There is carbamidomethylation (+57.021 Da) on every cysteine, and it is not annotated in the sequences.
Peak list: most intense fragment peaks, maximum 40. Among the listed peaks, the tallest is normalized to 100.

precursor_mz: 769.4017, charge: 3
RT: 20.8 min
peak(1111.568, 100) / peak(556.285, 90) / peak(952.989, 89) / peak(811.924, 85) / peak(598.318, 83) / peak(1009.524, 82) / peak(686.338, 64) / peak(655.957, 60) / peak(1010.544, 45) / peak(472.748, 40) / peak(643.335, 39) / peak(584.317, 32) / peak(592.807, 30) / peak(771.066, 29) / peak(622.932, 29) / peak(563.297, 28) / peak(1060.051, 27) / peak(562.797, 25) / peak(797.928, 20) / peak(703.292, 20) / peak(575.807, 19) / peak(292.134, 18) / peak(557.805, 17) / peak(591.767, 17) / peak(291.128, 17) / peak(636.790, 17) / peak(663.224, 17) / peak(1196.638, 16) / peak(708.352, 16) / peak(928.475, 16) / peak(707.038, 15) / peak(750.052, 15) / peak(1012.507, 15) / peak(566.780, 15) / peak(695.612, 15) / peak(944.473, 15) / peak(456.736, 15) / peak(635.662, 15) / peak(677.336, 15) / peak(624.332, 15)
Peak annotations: {"y10": 1111.568, "y10^2+": 556.285, "b11^2+": 562.797, "b12^2+ +A": 598.318, "b11^2+ M+1": 563.297}
Best candidate: TKQDVSPSPALAPAPDSVEQLR (weak)
Neutral mass: 2305.183 Da

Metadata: The sample was obtained from Homo sapiens. The sample: strain: NCI-H295R; treatment: control IgG pull-down; extract: immunoprecipitation. The enzyme used for digestion was trypsin. The instrument was Bruker Daltonics timsTOF series.